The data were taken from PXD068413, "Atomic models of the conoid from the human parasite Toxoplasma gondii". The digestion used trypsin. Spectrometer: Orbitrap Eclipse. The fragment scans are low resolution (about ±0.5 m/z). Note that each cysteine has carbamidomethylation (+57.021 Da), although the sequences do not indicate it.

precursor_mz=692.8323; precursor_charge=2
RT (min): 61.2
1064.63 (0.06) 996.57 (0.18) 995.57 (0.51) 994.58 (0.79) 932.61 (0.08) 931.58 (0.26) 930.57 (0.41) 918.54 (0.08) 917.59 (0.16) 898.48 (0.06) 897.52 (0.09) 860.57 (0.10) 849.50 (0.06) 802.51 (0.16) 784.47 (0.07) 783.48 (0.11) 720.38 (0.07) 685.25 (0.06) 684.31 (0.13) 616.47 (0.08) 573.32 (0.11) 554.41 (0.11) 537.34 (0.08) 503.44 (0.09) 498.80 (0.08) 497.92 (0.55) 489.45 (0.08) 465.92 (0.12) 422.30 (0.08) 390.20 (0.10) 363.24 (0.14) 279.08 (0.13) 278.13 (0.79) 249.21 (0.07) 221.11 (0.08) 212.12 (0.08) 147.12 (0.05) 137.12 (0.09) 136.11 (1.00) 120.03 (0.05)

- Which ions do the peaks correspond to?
  y1 +K	147.12
y3 +FQ	422.30
y4 +D	537.34
y6 +VM[Oxidation]	783.48
y7 +N	897.52
y8 +P	994.58
y8 2+	497.92
y9 2+ +L	554.41
b3 +GGY	278.13
a4	363.24
immonium F	120.03
immonium Y	136.11
y6 iso1	784.47
y7 iso1	898.48
y8 iso1	995.57

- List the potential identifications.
    GGYLPNVM[Oxidation]DFQK [99%]

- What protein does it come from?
  Uncharacterized protein (TGME49_225020, S8G5Q1), residues 790 to 801.